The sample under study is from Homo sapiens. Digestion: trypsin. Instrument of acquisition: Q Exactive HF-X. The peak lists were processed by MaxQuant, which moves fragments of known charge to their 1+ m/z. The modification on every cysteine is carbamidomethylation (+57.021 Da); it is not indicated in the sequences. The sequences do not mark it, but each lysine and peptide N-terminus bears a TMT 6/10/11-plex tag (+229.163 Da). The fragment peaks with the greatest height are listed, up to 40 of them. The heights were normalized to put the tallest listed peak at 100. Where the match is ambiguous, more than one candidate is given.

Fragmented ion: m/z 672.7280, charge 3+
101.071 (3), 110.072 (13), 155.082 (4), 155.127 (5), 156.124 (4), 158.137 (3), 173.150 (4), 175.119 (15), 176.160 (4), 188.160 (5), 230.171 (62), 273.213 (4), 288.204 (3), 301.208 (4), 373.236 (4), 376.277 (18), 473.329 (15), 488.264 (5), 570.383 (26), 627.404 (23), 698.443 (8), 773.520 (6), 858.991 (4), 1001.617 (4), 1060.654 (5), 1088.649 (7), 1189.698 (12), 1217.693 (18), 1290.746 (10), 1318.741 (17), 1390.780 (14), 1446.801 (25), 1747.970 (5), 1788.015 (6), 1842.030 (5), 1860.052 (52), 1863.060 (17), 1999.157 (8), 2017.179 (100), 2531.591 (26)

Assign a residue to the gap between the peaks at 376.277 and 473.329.
The peaks are 97.052 apart, matching proline (P) with residue mass 97.053.

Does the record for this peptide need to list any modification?
No, nothing to report.

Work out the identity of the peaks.
101.071 Imm-Q, 230.171 intact tag, 273.213 a1+, 301.208 b1+, 376.277 y1+, 473.329 y2+, 570.383 y3+, 627.404 y4+, 698.443 y5+, 1001.617 b6+, 1060.654 a7+, 1088.649 b7+, 1189.698 a8+, 1217.693 b8+, 1290.746 a9+, 1318.741 b9+, 1446.801 b11+

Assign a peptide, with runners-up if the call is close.
  AGKTQGSETAGPPK: high, 99%